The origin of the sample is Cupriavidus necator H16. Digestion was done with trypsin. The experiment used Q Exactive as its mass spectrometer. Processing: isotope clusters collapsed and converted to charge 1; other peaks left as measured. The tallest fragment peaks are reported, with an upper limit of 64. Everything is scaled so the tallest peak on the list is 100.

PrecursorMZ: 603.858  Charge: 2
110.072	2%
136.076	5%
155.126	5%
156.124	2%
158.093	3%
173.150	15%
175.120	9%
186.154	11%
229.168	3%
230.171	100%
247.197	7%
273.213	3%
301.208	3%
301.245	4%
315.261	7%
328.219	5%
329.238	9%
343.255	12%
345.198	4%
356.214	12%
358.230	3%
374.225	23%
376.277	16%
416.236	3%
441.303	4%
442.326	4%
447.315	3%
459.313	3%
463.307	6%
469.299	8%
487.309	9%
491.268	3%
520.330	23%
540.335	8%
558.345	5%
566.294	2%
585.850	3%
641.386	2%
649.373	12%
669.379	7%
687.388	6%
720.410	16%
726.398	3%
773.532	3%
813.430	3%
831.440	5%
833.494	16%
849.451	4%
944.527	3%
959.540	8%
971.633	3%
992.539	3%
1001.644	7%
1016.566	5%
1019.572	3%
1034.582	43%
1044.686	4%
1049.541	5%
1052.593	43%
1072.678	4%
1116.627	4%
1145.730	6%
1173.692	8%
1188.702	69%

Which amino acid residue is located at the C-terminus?
That is lysine (K).

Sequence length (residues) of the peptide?
Length: 7 residues.

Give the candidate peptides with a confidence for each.
- [+229.1629]-GSLEQSK[+229.1629], probability 85%

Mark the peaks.
230.17: intact tag
374.23: b2
376.28: y1
720.41: y4
833.49: y5
356.21: b2-H2O
487.31: b3
469.30: b3-H2O
463.31: y2
831.44: b6
459.31: a3
813.43: b6-H2O
726.40: b5-H2O

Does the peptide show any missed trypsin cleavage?
No missed sites.

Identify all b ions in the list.
b2, b3 and b6.

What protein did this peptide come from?
ParB/RepB/Spo0J family partition protein (parB, Q7WWW7), residues 248 to 254.